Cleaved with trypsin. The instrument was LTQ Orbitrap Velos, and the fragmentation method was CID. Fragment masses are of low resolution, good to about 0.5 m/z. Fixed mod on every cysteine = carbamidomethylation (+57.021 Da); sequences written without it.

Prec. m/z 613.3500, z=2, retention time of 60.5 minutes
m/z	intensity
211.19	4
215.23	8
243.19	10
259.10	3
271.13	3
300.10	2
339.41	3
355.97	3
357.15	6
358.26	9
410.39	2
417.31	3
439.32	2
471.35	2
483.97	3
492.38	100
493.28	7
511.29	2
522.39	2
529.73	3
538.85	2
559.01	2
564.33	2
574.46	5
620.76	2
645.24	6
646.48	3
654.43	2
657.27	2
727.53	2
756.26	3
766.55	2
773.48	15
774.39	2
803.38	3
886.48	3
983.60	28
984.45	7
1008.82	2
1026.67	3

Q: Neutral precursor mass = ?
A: Subtract 1.00728 from the m/z and multiply the result by 2: 1224.685 Da.

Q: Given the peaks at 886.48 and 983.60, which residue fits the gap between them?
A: The difference is 97.12, which corresponds to proline (P), residue mass 97.05.

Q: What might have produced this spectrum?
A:
- LEPLQAWAVAK (confidence 99%)

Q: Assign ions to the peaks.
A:
215.23 → a2
243.19 → b2
492.38 → y9(2+)
564.33 → b5-17
574.46 → y5
773.48 → y7
774.39 → y7+i
886.48 → y8
983.60 → y9
984.45 → y9+i

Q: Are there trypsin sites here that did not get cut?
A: Zero missed sites.